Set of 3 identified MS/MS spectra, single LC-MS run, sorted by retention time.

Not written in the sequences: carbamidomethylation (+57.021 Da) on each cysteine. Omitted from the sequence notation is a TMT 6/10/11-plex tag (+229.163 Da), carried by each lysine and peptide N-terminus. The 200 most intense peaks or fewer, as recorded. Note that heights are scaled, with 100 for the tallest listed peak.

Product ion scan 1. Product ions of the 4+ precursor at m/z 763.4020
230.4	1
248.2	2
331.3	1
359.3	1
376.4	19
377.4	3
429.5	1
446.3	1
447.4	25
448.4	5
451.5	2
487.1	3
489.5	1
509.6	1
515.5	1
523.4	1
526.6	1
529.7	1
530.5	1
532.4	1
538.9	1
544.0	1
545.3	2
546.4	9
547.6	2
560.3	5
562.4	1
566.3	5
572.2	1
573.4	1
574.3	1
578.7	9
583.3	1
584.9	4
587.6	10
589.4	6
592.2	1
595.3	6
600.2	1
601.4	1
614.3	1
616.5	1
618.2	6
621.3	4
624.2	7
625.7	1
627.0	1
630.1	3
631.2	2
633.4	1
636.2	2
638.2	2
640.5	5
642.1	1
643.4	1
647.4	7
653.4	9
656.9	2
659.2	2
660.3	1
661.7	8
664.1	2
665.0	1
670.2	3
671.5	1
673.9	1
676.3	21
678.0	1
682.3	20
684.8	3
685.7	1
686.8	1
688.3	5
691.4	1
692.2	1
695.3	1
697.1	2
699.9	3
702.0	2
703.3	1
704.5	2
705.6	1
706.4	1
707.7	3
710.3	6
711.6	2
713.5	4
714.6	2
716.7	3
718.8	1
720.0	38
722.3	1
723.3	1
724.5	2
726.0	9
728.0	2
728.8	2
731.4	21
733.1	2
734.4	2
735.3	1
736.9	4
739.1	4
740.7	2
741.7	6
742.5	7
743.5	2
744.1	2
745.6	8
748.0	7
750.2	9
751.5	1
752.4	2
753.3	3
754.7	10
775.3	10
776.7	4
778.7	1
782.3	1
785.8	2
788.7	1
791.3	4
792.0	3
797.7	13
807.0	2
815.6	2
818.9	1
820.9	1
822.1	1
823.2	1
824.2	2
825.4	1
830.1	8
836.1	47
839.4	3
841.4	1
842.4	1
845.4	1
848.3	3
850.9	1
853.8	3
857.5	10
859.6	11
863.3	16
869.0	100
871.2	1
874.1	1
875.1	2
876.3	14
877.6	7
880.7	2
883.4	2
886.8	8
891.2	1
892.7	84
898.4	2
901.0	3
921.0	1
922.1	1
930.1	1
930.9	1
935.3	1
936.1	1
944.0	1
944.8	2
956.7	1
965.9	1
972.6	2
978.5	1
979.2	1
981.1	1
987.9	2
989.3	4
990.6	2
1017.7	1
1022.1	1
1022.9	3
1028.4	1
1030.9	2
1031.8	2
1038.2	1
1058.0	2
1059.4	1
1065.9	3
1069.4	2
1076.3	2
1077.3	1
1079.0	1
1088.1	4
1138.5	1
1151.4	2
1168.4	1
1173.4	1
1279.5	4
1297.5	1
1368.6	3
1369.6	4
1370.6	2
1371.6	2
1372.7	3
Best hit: GVHIHQAGGSPPASSTSSSSLTNDVAK
Match probability: 99%
Alternatives: none close
Modifications: only the fixed ones
Calculated mass: 3049.5834 Da
Intensity explained: 37%
Assignments: 376.4 [y1]; 377.4 [y1 13C]; 447.4 [y2]; 448.4 [y2 13C]; 546.4 [y3]; 547.6 [y3 13C]; 587.6 [b10++]; 661.7 [y4]; 720.0 [b13++]; 726.0 [b21+++]; 754.7 [b14-H2O++ or y13-H2O++]; 775.3 [y5]; 836.1 [b24+++]; 857.5 [b16++]; 859.6 [y6-NH3]; 869.0 [b25+++]; 876.3 [y6]; 901.0 [b17++]; 1088.1 [b21++]

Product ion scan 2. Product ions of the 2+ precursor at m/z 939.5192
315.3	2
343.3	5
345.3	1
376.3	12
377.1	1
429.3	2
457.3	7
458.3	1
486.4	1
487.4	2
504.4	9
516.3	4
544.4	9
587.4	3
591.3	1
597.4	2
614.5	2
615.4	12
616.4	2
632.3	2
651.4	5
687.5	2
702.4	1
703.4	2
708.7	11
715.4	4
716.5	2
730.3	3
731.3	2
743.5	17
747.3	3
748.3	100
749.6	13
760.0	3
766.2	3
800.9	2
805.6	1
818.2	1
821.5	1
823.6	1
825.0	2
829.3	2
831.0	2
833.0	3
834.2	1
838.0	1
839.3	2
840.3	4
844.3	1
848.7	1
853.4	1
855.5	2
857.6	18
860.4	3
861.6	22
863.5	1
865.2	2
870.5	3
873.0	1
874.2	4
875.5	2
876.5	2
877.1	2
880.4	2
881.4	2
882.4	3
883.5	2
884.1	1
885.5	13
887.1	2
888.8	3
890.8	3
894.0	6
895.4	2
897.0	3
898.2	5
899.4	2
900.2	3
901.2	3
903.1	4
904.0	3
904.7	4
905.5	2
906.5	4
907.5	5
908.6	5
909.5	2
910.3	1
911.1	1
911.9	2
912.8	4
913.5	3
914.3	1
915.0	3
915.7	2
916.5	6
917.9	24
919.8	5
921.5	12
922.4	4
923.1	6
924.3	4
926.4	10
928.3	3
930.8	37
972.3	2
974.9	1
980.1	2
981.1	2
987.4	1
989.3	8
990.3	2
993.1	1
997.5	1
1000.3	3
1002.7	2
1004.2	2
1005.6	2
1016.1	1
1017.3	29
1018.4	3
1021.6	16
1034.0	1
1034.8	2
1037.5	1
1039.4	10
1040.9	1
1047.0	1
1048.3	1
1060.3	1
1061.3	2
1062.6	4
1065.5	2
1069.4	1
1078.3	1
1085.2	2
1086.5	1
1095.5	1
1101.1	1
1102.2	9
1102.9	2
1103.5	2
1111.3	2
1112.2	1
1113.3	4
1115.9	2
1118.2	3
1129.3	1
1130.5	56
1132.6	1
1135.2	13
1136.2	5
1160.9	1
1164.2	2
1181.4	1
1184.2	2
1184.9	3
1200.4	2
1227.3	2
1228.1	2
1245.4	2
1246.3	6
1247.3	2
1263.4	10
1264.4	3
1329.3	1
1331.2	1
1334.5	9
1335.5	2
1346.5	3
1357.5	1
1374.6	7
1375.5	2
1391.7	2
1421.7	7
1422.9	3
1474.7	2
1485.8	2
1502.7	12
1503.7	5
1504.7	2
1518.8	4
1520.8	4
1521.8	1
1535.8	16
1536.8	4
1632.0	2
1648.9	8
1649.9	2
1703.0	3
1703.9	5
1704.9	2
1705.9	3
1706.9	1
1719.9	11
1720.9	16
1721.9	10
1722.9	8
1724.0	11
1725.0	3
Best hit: LNSAQNCLPFQK
Match probability: 99%
Alternatives: none close
Modifications: only the fixed ones
Calculated mass: 1877.0235 Da
Intensity explained: 40%
Assignments: 315.3 [a1]; 343.3 [b1]; 376.3 [y1]; 457.3 [b2]; 458.3 [b2 13C]; 504.4 [y2]; 516.3 [a3]; 544.4 [b3]; 587.4 [a4]; 615.4 [b4]; 616.4 [b4 13C]; 651.4 [y3]; 715.4 [a5]; 743.5 [b5]; 748.3 [y4]; 840.3 [b6-NH3]; 857.6 [b6]; 861.6 [y5]; 930.8 [prec-H2O++]; 1021.6 [y6]; 1130.5 [b8]; 1421.7 [y10]; 1502.7 [b11]; 1503.7 [b11 13C]; 1518.8 [y11-NH3]; 1535.8 [y11]; 1536.8 [y11 13C]

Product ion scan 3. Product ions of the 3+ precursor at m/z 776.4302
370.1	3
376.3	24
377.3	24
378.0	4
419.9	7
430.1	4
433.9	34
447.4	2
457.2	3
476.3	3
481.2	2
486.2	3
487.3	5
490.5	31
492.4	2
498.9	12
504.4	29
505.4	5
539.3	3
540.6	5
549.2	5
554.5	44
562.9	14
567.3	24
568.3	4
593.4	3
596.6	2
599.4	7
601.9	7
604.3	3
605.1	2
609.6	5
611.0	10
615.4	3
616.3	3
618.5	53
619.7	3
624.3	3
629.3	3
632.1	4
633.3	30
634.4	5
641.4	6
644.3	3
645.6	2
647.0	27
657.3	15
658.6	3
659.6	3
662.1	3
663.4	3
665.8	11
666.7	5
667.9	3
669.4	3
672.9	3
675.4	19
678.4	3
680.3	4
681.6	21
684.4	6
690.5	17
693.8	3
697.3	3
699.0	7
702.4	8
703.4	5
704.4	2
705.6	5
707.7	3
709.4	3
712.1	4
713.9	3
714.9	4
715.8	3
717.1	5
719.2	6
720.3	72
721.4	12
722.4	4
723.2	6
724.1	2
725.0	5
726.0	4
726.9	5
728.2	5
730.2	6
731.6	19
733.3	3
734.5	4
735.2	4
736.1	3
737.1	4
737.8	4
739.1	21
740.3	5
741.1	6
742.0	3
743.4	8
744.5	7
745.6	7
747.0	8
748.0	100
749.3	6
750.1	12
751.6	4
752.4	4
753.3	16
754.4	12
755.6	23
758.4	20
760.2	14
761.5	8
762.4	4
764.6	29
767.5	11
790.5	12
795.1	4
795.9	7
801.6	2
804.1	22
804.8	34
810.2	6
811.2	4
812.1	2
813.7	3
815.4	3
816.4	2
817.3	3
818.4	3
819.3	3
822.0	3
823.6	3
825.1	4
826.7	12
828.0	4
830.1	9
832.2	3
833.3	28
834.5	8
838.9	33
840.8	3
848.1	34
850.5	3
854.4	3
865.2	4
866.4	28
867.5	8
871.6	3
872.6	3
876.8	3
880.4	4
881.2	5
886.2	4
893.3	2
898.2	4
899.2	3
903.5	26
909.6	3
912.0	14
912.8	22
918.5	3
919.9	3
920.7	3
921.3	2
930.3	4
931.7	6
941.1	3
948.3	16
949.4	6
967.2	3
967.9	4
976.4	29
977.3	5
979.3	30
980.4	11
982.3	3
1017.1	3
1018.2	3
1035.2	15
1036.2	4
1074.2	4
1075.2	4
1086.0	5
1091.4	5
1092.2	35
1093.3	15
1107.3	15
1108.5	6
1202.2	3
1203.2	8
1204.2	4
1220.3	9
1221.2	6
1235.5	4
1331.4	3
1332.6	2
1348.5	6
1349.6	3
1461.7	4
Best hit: ISHWLLQQGSDLSEQK
Match probability: 99%
Alternatives: none close
Modifications: only the fixed ones
Calculated mass: 2326.2687 Da
Intensity explained: 52%
Assignments: 376.3 [y1]; 377.3 [b4++]; 430.1 [b2]; 433.9 [b5++]; 490.5 [b6++]; 504.4 [y2]; 505.4 [y2 13C]; 554.5 [b7++]; 567.3 [b3]; 568.3 [b3 13C]; 611.0 [y9++]; 618.5 [b8++]; 633.3 [y3]; 634.4 [y3 13C]; 647.0 [b9++]; 690.5 [b10++]; 720.3 [y4]; 721.4 [y4 13C]; 731.6 [y11++]; 748.0 [b11++]; 753.3 [b4]; 804.8 [b12++]; 833.3 [y5]; 834.5 [y5 13C]; 838.9 [b13-H2O++]; 848.1 [b13++]; 866.4 [b5]; 867.5 [b5 13C]; 903.5 [b14-H2O++]; 912.8 [b14++]; 948.3 [y6]; 976.4 [b15++]; 979.3 [b6]; 980.4 [b6 13C]; 1092.2 [y8]; 1093.3 [y8 13C]; 1348.5 [y10]; 1349.6 [y10 13C]; 1461.7 [y11]

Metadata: The biological material was derived from Homo sapiens. Enzyme used for proteolysis: trypsin. Instrument: Orbitrap Fusion, CID. Fragment masses are of low resolution, good to about 0.5 m/z.